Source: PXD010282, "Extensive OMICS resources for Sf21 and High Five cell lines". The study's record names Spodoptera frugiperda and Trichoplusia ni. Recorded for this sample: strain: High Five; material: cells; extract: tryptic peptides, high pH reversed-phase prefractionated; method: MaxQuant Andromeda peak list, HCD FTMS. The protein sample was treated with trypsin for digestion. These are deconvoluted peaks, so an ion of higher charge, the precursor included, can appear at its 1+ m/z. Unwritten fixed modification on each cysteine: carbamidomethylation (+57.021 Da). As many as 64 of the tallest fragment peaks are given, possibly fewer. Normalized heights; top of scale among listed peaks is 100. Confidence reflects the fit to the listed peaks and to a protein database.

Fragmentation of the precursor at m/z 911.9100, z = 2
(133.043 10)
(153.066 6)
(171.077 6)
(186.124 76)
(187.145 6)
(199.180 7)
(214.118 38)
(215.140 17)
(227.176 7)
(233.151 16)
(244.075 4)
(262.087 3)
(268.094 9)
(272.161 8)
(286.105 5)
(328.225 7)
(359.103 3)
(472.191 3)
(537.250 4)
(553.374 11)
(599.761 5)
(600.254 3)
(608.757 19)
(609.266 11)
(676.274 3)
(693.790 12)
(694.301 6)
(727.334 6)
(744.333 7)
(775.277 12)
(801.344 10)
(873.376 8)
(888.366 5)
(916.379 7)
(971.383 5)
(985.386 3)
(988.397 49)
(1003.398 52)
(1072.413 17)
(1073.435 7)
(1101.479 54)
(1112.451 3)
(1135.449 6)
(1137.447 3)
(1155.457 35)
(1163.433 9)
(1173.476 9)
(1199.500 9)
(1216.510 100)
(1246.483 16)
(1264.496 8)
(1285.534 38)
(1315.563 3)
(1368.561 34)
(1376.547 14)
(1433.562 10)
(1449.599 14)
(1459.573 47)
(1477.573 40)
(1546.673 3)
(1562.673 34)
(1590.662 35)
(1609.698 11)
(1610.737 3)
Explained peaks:
mz,ion
133.043,Imm-C(cam)
186.124,a(2)
199.180,internal LL-CO
214.118,b(2)
215.140,y(2)-H2O
227.176,internal LL
233.151,y(2)
244.075,internal CT-H2O
262.087,internal CT
328.225,y(3)-H2O
599.761,b(11)-H2O++
600.254,b(11)-NH3++
608.757,b(11)++
744.333,b(7)
873.376,b(8)
971.383,b(9)-NH3
988.397,b(9)
1101.479,b(10)
1199.500,b(11)-NH3
1216.510,b(11)
1376.547,b(12)
1449.599,a(13)
1459.573,b(13)-H2O
1477.573,b(13)
1562.673,a(14)
1590.662,b(14)
1609.698,y(14)
Putative peptide: NVSDGRDEDLDCTLLT
Conf.: confident
Other candidates: none found
Molecular formula: C72H119N21O32S; Calculated monoisotopic mass: 1821.8051 Da; Error: +0.2 ppm; Matched intensity: 62%; Backbone bonds with an ion: 9 of 15; Taxon: Trichoplusia ni; Neutral mass: 1821.805 Da